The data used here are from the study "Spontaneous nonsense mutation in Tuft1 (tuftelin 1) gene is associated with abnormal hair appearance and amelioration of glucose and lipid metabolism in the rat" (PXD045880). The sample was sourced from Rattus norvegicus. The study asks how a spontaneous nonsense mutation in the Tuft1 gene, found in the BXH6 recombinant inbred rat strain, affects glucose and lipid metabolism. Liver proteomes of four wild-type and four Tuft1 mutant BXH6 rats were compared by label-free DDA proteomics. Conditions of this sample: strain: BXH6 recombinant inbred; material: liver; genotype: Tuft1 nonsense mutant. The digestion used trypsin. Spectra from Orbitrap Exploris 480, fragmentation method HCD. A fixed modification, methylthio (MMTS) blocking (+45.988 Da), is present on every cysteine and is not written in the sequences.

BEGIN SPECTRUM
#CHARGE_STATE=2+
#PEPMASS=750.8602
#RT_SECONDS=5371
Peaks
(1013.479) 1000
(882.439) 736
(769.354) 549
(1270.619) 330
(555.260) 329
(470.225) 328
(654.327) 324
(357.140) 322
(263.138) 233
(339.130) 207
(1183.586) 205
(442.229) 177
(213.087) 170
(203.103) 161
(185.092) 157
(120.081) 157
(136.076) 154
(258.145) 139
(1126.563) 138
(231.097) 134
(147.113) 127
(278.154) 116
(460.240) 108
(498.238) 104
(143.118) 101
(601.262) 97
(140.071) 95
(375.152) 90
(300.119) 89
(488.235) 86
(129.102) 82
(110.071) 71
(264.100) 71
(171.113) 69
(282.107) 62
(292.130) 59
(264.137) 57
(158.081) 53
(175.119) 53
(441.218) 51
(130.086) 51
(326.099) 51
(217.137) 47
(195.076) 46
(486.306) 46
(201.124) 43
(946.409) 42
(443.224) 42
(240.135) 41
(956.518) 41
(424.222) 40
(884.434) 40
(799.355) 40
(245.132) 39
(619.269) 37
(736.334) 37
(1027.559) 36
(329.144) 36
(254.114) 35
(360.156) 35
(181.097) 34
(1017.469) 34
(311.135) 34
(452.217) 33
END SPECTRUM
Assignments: y1 +K (147.113) | y2 +M (278.154) | y3 +Y (441.218) | y4 +G (498.238) | y5 +G (555.260) | y6 +V (654.327) | y7 +D (769.354) | y8 +L (882.439) | y9 +M (1013.479) | y10 +L (1126.563) | y11 +G (1183.586) | y12 +S (1270.619) | b2 +ET (231.097) | b4 +SG (375.152) | b5 +L (488.235) | b6 +M (619.269) | y1-H2O (129.102) | y1-NH3 (130.086) | b2-H2O (213.087) | b3-H2O (300.119) | b4-H2O (357.140) | b5-H2O (470.225) | b6-H2O (601.262) | a2 (203.103) | a5 (460.240) | internal GL-CO (143.118) | internal GL (171.113) | internal LM-CO (217.137) | internal SGL-H2O (240.135) | internal LM (245.132) | internal SGL (258.145) | internal DVGG (329.144) | internal MLD (360.156) | immonium Y (136.076)
Proposed sequence: ETSGLMLDVGGYMK (near certain)
Calculated monoisotopic mass: 1499.7000 Da
Matched intensity: 75%
Cleavages seen: 12 of 13
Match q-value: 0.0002
Neutral mass: 1499.706 Da
Residues the ladder does not order: E1-T2